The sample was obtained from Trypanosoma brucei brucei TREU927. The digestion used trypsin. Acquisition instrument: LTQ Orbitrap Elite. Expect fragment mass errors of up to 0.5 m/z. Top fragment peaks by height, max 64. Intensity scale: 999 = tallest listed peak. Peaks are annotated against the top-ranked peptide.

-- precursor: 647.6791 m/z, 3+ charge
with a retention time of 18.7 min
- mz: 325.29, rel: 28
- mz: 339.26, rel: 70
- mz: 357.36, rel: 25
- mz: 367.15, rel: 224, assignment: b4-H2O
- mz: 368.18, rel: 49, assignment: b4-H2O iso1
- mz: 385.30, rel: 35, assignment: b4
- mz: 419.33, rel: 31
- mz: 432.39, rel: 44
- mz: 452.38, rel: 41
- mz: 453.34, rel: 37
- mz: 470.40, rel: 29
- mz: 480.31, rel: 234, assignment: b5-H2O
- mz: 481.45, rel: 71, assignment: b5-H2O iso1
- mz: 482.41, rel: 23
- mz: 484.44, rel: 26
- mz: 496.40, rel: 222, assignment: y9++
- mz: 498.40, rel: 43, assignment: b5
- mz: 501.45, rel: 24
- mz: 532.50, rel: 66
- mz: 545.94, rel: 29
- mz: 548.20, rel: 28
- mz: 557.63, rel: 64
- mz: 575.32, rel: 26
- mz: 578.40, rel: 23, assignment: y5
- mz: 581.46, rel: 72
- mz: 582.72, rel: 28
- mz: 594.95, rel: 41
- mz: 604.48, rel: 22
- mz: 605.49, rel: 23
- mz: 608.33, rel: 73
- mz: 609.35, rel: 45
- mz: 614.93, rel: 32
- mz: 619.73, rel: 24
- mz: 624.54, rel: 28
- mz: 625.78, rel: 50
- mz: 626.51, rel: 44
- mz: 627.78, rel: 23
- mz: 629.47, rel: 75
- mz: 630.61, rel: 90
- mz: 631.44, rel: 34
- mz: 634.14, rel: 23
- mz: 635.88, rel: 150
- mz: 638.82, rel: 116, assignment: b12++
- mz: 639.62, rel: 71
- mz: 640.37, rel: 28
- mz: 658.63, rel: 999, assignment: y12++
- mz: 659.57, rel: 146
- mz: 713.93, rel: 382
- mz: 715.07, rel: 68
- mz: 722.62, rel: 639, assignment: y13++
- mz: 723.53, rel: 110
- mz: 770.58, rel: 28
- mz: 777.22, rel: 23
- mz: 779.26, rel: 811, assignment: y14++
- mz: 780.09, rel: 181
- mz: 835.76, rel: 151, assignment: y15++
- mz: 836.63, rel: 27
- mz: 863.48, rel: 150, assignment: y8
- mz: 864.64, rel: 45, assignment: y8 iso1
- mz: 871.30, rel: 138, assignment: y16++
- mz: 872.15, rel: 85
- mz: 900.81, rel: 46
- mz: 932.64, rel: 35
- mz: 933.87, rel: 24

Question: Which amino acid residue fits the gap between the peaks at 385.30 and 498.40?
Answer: They sit 113.10 apart, and that matches leucine or isoleucine (L/I) (residue mass 113.08).

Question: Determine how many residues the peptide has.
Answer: Peptide length = 18 residues.

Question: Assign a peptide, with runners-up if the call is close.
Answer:
  EAALLQPQVKPTSTAC[Carbamidomethyl]AR (99%)

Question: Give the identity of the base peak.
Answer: The signal at m/z 658.63 corresponds to y12++, namely the last 12 residues (PQVKPTSTACAR), charge 2+.

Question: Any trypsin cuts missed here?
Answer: Missed cleavages: none.

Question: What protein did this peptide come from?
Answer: Uncharacterized protein (Tb07.28B13.610, Q57WG1), residues 301 to 318.